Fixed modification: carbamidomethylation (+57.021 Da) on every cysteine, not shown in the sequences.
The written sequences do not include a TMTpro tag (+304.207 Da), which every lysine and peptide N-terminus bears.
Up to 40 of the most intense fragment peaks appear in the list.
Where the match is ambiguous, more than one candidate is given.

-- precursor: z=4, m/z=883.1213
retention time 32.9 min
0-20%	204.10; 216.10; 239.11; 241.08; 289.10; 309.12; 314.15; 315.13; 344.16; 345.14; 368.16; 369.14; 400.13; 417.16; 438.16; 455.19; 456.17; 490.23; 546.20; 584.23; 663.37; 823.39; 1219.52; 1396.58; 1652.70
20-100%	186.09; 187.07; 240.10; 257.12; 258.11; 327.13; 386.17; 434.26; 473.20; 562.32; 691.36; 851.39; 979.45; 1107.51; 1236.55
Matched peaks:
- y2, 204.10
- b1, 434.26
- b2, 562.32
- b3, 691.36
- b4, 851.39
- b5, 979.45
- b6, 1107.51
- b7, 1236.55
- b8, 1396.58
- b10, 1652.70
- y2-H2O, 186.09
- y2-NH3, 187.07
- y3-H2O, 314.15
- y3-NH3, 315.13
- b7-NH3, 1219.52
- a3, 663.37
- a4, 823.39
- internal SQ, 216.10
- internal QE-H2O, 240.10
- internal QQ, 257.12
- internal QE, 258.11
- internal CQ, 289.10
- internal QES-H2O, 327.13
- internal SQQ, 344.16
- internal QES, 345.14
- internal QQE-H2O, 368.16
- internal QQE, 386.17
- internal CQQ, 417.16
- internal QQES, 473.20
- internal QECQ, 546.20
Potential peptides:
  EQECQQECQQESQQESQQESQQEQQG	90%
PTMs: only the fixed ones | Elemental formula: C129[13C]7H214N42[15N]2O62S2 | Source protein: Protein S100-A16 (S100a16, A6J6N9) | Protein's organism: Rattus norvegicus | Cleavage: one end was not made by the enzyme

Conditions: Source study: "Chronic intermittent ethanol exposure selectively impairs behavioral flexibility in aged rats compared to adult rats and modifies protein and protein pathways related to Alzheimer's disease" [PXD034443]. The sample was sourced from Rattus norvegicus. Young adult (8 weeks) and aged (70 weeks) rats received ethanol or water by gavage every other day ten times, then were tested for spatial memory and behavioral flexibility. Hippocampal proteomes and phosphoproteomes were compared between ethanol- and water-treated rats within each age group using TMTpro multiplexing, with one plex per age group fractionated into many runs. The proteins had been digested by trypsin. Acquired on Q Exactive HF.